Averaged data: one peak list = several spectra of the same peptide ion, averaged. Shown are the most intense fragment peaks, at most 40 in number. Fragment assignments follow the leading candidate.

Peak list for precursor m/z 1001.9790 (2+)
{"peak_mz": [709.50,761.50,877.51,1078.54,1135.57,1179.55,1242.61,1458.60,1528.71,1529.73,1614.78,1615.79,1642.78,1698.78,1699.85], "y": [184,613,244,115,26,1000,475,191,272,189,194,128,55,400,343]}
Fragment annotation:
mz,ion
761.50,y6
1078.54,y9 +SDD
1179.55,y10 +T
1528.71,y13 +AYD
709.50,b4
1242.61,b9
1614.78,b12 +QQ[Deamidated]D
1529.73,y13 iso1
1615.79,b12 iso1
Top candidate: [iTRAQ8plex]-GLAYDTSDDQQ[Deamidated]DITR
Chance of being right: 50%
Lower-ranked matches: [iTRAQ8plex]-GLAYDTSDDQ[Deamidated]QDITR [40%]
The doubt is over which residue is modified.
Protein's organism: Arabidopsis thaliana

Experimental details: The biological source of the sample is Arabidopsis thaliana. The fragmentation method was CID. Fragment masses are of low resolution, good to about 0.5 m/z.